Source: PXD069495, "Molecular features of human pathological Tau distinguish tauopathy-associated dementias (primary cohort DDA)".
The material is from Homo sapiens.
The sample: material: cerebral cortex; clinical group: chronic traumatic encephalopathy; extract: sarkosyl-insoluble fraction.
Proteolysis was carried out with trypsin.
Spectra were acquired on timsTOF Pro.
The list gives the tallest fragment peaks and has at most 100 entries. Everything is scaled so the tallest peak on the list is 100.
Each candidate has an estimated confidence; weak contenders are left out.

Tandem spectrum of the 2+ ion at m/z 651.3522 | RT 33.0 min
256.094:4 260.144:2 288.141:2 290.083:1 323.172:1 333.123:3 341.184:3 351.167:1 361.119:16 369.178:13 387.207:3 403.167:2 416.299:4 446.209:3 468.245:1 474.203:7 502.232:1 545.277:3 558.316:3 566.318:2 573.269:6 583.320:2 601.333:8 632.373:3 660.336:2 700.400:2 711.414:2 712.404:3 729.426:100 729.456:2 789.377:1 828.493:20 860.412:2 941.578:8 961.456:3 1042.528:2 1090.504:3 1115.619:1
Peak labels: y3 +IRK 416.30, y5 +SE 632.37, y6 +P 729.43, y7 +V 828.49, y8 +L 941.58, y9 +C[Propionamide] 1115.62, y9 2+ 558.32, b3 +ADC[Propionamide] 361.12, b4 +L 474.20, b5 +V 573.27, y6-H2O 711.41, y6-NH3 712.40, a3 333.12, a4 446.21, a5 545.28, int(DC[Propionamide]) 290.08, int(C[Propionamide]LV) 387.21, int(DC[Propionamide]L) 403.17, int(DC[Propionamide]LV) 502.23, int(PSEIR) 583.32
Candidate sequences:
- ADC[Propionamide]LVPSEIRK, confident
PTMs: propionamide on C3 | Calculated monoisotopic mass: 1300.6809 Da | Error: +6.9 ppm | Bonds covered: 6 of 10 | Organism: Homo sapiens | Stretches of unproven order: A1-D2, S7-E8, I9-K11